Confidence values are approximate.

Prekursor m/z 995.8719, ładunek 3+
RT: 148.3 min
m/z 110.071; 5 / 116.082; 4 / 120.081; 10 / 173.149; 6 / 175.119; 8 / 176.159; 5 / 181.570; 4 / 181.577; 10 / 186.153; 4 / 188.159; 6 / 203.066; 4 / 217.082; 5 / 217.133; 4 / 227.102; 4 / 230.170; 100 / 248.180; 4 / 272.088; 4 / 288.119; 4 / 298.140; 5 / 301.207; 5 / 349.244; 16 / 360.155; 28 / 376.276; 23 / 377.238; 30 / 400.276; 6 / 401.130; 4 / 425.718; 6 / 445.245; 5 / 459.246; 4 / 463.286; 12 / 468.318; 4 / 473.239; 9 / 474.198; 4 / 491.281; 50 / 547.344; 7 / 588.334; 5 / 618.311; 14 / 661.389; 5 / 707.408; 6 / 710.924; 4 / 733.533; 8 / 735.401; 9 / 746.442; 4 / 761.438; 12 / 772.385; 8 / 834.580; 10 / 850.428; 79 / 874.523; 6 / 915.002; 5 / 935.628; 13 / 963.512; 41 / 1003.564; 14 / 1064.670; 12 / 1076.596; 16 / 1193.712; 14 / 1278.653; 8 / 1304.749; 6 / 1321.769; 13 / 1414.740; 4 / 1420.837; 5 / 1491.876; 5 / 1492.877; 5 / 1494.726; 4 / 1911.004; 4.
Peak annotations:
120.081: imm(F)
203.066: int(SD)
217.082: int(SE)
230.170: intact tag
288.119: int(SEA)
349.244: a1
360.155: int(PFD)
376.276: y1
377.238: b1
463.286: a2
468.318: y4^2+
473.239: int(PFDL)
474.198: int(NPFD)
491.281: b2
588.334: b3
661.389: y7^2+
707.408: a4
710.924: y8^2+
733.533: y2
735.401: b4
746.442: y9^2+
834.580: y3
850.428: b5
935.628: y4
963.512: b6
1064.670: y5
1076.596: b7
1193.712: y6
1278.653: b9
1304.749: y7-17
1321.769: y7
1420.837: y8
1491.876: y9
1492.877: y9 M+1
1494.726: b11
What it could be:
1. (+229.16)-FNPFDLISDSEAVQEETTK(+229.16)K(+229.16), 0.99
Mods: a TMT 6/10/11-plex tag on the N-terminus, a TMT 6/10/11-plex tag on K19 and a TMT 6/10/11-plex tag on K20
Elemental formula: C125[13C]12H216N27[15N]3O43
Precursor error: -0.4 ppm
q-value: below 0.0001
Organism: Mus musculus

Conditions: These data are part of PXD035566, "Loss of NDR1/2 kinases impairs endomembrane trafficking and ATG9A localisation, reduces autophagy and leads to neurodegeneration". Sampled organism(s): Mus musculus. Hippocampus lysis, trypsin digestion, TMT 10-plex labelling, pooling, C18 cleanup, sequential TiO2/Fe-NTA phosphoenrichment (flow-through for total proteome), high-pH reversed-phase fractionation; DDA on Orbitrap Eclipse with HCD MS2 or SPS MS3. Sample details: strain: C57BL/6J background; material: hippocampus; time: postnatal day 20; extract: total proteome (phospho-enrichment flow-through), high-pH reversed-phase fraction; tmt mix: 5 control and 5 Ndr1/2 double knockout hippocampi; fraction: high-pH fraction 4. Proteolysis was carried out with trypsin. Instrument and fragmentation method: Orbitrap Eclipse, HCD.